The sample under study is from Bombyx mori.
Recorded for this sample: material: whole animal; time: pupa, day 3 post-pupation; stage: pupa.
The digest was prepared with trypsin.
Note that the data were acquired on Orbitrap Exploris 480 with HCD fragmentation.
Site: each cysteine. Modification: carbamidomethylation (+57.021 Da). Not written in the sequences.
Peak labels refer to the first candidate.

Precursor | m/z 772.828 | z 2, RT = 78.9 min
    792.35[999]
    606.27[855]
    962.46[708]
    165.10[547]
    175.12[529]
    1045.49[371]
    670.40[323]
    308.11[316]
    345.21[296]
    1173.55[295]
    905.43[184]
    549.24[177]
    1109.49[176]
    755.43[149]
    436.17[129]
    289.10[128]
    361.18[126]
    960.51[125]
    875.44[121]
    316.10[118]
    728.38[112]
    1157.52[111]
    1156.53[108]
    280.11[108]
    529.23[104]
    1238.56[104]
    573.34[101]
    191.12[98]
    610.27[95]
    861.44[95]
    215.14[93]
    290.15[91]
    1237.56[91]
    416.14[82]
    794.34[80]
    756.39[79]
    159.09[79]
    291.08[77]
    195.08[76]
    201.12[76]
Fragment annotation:
175.12	y(1) +R
290.15	y(2) +D
361.18	y(3) +A
549.24	y(5) +GM
606.27	y(6) +G
792.35	y(7) +W
905.43	y(8) +L
962.46	y(9) +G
1109.49	y(10) +M(ox)
308.11	b(2) +FC
1045.49	y(10)-64
1173.55	y(11)-64
610.27	y(11)-18^2+
280.11	a(2)
289.10	int. CQ
159.09	Imm-W
Match: FCQM(ox)GLWGGMADR
Assignment confidence: very strong
Mods: oxidation on M4
Theoretical neutral mass: 1543.6370 Da
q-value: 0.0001
Residues the ladder does not order: F1-C2, G9-M10